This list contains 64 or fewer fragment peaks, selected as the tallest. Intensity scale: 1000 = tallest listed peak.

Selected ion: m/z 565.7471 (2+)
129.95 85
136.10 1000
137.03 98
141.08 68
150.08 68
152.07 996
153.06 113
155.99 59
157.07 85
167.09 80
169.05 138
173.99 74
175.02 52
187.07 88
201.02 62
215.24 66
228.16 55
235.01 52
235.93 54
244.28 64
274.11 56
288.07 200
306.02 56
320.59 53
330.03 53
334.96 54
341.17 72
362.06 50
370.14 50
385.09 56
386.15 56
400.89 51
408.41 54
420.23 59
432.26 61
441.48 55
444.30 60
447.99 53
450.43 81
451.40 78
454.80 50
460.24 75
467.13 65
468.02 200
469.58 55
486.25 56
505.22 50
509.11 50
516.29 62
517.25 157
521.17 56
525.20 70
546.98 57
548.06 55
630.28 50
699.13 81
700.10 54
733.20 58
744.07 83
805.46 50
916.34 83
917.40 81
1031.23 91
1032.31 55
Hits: {"VDGDNIY(ph)VR": 0.99}
Modifications: phosphorylation on Y7; Molecular formula: C45H72N13O19P; Calculated monoisotopic mass: 1129.4805 Da; Protein: Band 4.1-like protein 2 (Epb41l2, O70318); Residues: 600-608; Species: Mus musculus; Observed mass: 1129.480 Da
Peaks accounted for:
129.95 85 n/a
136.10 1000 n/a
137.03 98 n/a
141.08 68 n/a
150.08 68 n/a
152.07 996 n/a
153.06 113 n/a
155.99 59 n/a
157.07 85 y1-H2O
167.09 80 n/a
169.05 138 n/a
173.99 74 n/a
175.02 52 n/a
187.07 88 a2
201.02 62 n/a
215.24 66 n/a
228.16 55 n/a
235.01 52 n/a
235.93 54 n/a
244.28 64 n/a
274.11 56 y2
288.07 200 n/a
306.02 56 n/a
320.59 53 n/a
330.03 53 n/a
334.96 54 n/a
341.17 72 n/a
362.06 50 n/a
370.14 50 n/a
385.09 56 n/a
386.15 56 n/a
400.89 51 n/a
408.41 54 n/a
420.23 59 n/a
432.26 61 n/a
441.48 55 n/a
444.30 60 n/a
447.99 53 n/a
450.43 81 n/a
451.40 78 n/a
454.80 50 n/a
460.24 75 n/a
467.13 65 n/a
468.02 200 n/a
469.58 55 n/a
486.25 56 n/a
505.22 50 n/a
509.11 50 n/a
516.29 62 n/a
517.25 157 y3
521.17 56 n/a
525.20 70 n/a
546.98 57 n/a
548.06 55 n/a
630.28 50 y4
699.13 81 n/a
700.10 54 n/a
733.20 58 n/a
744.07 83 y5
805.46 50 n/a
916.34 83 y7
917.40 81 n/a
1031.23 91 y8
1032.31 55 y8 13C

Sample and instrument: Organism: Mus musculus. Conditions of this sample: material: endothelial cells; extract: phosphopeptide enrichment, TiO2. The mass spectrometer used for acquisition was Orbitrap Fusion Lumos. Fragment masses are of low resolution, good to about 0.5 m/z.